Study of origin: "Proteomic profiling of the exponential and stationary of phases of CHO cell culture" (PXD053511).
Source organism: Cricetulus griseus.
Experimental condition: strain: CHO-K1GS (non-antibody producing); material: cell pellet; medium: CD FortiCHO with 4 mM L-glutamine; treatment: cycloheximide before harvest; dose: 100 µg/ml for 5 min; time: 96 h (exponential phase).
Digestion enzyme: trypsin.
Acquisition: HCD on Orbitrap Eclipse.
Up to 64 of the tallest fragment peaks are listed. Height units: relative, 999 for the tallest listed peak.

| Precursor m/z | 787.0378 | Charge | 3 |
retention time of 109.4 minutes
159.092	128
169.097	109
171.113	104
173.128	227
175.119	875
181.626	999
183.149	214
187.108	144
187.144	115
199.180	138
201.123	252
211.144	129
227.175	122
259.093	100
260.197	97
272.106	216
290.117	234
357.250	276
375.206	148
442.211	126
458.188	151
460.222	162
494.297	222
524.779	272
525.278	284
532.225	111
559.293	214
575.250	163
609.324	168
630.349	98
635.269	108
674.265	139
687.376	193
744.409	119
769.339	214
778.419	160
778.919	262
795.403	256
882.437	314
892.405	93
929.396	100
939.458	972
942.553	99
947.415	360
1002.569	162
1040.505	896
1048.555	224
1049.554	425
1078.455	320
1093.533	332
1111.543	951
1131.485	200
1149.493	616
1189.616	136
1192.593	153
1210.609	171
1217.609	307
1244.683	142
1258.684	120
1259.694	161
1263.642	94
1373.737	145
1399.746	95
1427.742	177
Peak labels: y2 = 260.197, y4 = 494.297, y5 = 609.324, y6 = 795.403, y7 = 882.437, y8 = 939.458, y9 = 1040.505, y10 = 1111.543, y11 = 1210.609, b2 = 187.108, b3 = 290.117, b5 = 460.222, b6 = 559.293, b10 = 947.415, b11 = 1078.455, b12 = 1149.493, y10-H2O = 1093.533, y11-H2O = 1192.593, y12-H2O = 1263.642, y17-NH3^2+ = 892.405, b2-H2O = 169.097, b3-H2O = 272.106, b5-H2O = 442.211, b10-H2O = 929.396, b12-H2O = 1131.485, LG internal = 171.113, VT-CO internal = 173.128, VT internal = 201.123, immonium W = 159.092
Peptide call: VSCLGVTDDGMAVATGSWDSFLK [almost certain, 99%]
Elemental formula: C102H159N25O35S2 | Theoretical neutral mass: 2358.0872 Da | Precursor mass error: +1.9 ppm | Share of listed intensity explained: 52% | Stretches of unproven order: V1-S2, L4-G5, T7-G10, S20-F21, L22-K23